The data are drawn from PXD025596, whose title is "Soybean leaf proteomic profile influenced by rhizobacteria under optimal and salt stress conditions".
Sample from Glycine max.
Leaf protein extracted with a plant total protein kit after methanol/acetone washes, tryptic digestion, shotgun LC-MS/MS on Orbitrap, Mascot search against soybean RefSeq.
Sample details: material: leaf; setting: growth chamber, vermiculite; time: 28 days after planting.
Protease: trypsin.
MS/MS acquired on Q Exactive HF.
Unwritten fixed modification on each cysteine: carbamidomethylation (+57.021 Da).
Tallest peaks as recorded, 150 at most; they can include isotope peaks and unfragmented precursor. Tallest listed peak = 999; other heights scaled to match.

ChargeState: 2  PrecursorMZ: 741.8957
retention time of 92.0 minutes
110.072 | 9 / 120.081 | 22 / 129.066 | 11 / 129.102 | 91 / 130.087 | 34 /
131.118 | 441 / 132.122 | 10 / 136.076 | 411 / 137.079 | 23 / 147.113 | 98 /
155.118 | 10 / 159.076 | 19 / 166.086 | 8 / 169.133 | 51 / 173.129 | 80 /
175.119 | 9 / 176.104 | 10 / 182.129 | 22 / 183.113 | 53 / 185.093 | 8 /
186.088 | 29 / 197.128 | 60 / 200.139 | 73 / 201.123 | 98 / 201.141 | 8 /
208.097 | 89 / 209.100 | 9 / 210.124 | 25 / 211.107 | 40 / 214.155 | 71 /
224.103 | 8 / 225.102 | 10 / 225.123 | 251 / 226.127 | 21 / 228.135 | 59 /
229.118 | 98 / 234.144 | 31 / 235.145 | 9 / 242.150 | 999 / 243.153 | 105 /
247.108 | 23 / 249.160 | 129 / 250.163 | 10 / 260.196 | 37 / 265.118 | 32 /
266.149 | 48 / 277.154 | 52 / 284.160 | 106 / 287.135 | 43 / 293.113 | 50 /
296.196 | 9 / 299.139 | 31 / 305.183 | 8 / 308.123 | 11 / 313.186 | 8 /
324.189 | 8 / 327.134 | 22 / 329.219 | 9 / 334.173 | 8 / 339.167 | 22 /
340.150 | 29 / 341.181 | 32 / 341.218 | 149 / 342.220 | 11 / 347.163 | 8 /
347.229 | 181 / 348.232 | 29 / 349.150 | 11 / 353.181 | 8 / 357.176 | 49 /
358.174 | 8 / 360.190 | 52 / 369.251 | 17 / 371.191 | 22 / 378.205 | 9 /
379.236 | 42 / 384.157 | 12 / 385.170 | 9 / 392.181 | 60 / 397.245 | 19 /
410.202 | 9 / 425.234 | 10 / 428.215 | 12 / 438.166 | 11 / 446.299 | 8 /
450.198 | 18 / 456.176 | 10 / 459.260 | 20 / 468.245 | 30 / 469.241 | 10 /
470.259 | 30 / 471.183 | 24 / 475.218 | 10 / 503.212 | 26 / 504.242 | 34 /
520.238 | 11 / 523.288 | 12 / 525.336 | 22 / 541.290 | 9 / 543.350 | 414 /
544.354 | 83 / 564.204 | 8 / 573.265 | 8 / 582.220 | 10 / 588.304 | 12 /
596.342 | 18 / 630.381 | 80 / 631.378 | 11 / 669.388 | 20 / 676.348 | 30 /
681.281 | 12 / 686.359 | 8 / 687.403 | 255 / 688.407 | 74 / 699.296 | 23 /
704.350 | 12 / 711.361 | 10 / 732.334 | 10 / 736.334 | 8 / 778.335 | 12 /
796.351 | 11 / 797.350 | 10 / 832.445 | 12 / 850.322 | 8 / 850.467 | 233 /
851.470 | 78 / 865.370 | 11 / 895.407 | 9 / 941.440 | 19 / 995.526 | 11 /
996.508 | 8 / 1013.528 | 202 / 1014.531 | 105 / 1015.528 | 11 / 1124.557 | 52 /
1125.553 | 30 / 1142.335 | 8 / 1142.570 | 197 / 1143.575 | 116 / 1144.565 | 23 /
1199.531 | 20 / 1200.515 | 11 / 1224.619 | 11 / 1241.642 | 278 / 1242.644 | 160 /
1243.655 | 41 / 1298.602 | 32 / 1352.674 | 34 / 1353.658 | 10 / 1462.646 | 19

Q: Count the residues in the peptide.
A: 13 residues.

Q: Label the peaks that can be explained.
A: 129.102: y1-H2O, 130.087: y1-NH3, 136.076: imm. Y, 137.079: imm. Y M+1, 147.113: y1, 169.133: internal PV-CO, 173.129: internal SL-CO, 183.113: internal SL-H2O, 185.093: internal SP, 197.128: internal PV, 200.139: internal QV-CO, 201.123: internal SL, 201.141: internal QV-CO M+1, 211.107: internal VE-H2O, 214.155: a2, 225.123: b2-NH3, 226.127: b2-NH3 M+1, 228.135: internal QV, 229.118: internal VE, 242.150: b2, 243.153: b2 M+1, 260.196: y2, 265.118: internal EY-CO, 266.149: internal SPV-H2O, 284.160: internal SPV, 293.113: internal EY, 299.139: internal YY-CO, 308.123: internal YGS, 324.189: b3-NH3, 327.134: internal YY, 329.219: y3-H2O, 339.167: internal QVE-H2O, 341.181: internal GSPV, 341.218: b3, 342.220: b3 M+1, 347.229: y3, 348.232: y3 M+1, 357.176: internal QVE, 371.191: internal SPVS, 384.157: internal YYG, 392.181: internal VEY, 397.245: internal PVSL, 438.166: internal EYY-H2O, 446.299: y4, 456.176: internal EYY, 470.259: b4, 520.238: internal QVEY, 525.336: y5-H2O, 543.350: y5, 544.354: y5 M+1, 630.381: y6, 669.388: y7-H2O, 676.348: y12-H2O(2+), 687.403: y7, 688.407: y7 M+1, 850.467: y8, 851.470: y8 M+1, 995.526: y9-H2O, 996.508: y9-NH3, 1013.528: y9, 1014.531: y9 M+1, 1015.528: y9 M+2, 1124.557: y10-H2O, 1125.553: y10-H2O M+1, 1142.570: y10, 1143.575: y10 M+1, 1224.619: y11-NH3, 1241.642: y11, 1242.644: y11 M+1, 1243.655: y11 M+2, 1352.674: y12-NH3

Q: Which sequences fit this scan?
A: IQVEYYGSPVSLK (99%)
Probable co-eluting peptide: LYTVTGQYVEEETDKYASK (3+, m/z 742.03): 234.144: y2, 277.154: b2, 305.183: y3, 378.205: b3, 468.245: y4, 596.342: y5, 1298.602: y11